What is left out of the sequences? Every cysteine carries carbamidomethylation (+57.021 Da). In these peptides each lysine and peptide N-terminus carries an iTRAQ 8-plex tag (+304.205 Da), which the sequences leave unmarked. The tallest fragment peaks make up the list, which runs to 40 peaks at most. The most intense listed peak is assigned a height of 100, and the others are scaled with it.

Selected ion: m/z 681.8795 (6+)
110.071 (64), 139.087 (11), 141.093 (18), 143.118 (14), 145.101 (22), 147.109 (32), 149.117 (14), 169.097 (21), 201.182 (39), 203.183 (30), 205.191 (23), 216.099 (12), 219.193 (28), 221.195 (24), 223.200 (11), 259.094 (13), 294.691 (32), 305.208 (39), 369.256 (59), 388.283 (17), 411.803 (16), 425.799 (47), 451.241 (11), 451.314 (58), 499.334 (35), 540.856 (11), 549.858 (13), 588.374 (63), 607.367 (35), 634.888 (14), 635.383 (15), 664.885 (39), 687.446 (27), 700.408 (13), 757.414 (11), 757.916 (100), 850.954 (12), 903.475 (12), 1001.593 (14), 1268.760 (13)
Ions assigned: y1 +K (451.314), y2 +H (588.374), y2++ (294.691), y3 +V (687.446), y6 +SQV (1001.593), y9 +PAV (1268.760), y9++ (634.888), b1++ +K (369.256), b2++ +I (425.799), b3++ +F (499.334), b4++ +T (549.858), b5++ +N[Deamidated] (607.367), b6++ +D (664.885), b7++ +A (700.408), b8++ +D (757.916), b11++ +FSG (903.475), b4-H2O++ (540.856), internal PA (169.097), internal TN (216.099), immonium H (110.071)
Likeliest peptide: KIFTN[Deamidated]DADFSGITNDHKPAVSQVVHK [near certain, 99%]
Calculated monoisotopic mass: 4085.2621 Da
Backbone bonds with an ion: 14 of 25
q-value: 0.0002
Measured neutral mass: 4085.233 Da
Residues the ladder does not order: F9-G11, I12-K17, P18-V20, S21-V23

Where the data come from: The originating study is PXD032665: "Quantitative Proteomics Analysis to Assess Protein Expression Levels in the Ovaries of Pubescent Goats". The sample originates from Capra hircus. The sample: strain: Anhui white goat; material: ovary; itraq mix: prepubertal and pubertal ovaries. The peptides come from proteins digested with trypsin. Instrument for these spectra: Q Exactive HF.